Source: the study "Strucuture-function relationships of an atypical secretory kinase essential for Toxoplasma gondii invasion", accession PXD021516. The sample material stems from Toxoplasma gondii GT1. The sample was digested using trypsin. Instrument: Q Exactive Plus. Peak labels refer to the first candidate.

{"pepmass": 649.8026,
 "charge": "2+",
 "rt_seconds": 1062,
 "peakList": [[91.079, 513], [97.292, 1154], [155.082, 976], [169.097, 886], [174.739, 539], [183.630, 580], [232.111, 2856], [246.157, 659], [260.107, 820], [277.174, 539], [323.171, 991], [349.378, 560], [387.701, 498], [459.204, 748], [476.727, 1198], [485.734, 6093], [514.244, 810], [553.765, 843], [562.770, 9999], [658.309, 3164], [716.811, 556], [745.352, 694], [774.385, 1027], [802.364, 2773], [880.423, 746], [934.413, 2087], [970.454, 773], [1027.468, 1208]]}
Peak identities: y12^2 = 562.77, y10^2 = 485.73, y6 = 658.31, y8 = 802.36, y11 = 1027.47, y10-H2O^2 = 476.73, PGPA internal = 323.17, PG internal = 155.08, PA internal = 169.10, y12-H2O^2 = 553.77, y11^2 = 514.24, y10 = 970.45, y7 = 745.35, y2 = 246.16
Best hit: SSPGPAGSPGEEAR
How sure: high, 99%
Next best: none
Mods: none
Molecular formula: C52H83N17O22
Theoretical neutral mass: 1297.5899 Da
Precursor mass error: +0.6 ppm
Bond coverage: 7 of 13
From protein: DnaJ domain-containing protein (TGGT1_232050, S7V2Q7)
Location: 105-118
Order not shown by the fragments: P5-A6, P9-E12, A13-R14